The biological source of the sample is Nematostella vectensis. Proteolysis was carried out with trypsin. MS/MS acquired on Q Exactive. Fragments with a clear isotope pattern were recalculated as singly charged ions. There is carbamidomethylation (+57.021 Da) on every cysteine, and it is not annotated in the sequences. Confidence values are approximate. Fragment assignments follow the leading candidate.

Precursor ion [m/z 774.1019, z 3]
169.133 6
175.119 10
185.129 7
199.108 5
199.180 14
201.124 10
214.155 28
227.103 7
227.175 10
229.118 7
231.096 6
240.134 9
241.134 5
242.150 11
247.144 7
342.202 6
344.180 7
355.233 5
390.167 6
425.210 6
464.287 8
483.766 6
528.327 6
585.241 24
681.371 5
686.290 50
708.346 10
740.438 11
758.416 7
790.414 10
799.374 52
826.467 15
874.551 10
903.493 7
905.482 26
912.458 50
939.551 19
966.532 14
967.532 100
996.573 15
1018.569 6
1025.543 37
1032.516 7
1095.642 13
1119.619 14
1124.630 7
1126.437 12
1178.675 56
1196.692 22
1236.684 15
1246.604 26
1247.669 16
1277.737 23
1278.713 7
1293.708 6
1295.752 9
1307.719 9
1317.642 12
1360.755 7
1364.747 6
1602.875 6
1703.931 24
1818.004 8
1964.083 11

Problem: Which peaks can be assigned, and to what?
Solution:
- y1+, 175.12
- y3+, 425.21
- y4+, 585.24
- y5+, 686.29
- y6+, 799.37
- y7+, 912.46
- y8+, 1025.54
- b7+, 826.47
- b8+, 939.55
- b9+, 996.57
- b10+, 1095.64
- b11+, 1196.69
- b12+, 1295.75
- y11-NH3+, 1307.72
- b3-H2O++, 169.13
- b11-H2O+, 1178.68
- b12-H2O+, 1277.74
- b12-NH3+, 1278.71
- internal IL-CO, 199.18
- internal VT, 201.12
- internal IL, 227.18
- internal LD, 229.12
- internal ILD, 342.20

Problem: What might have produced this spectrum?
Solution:
1) KILDQDILGVTVLLLTCSYR	0.99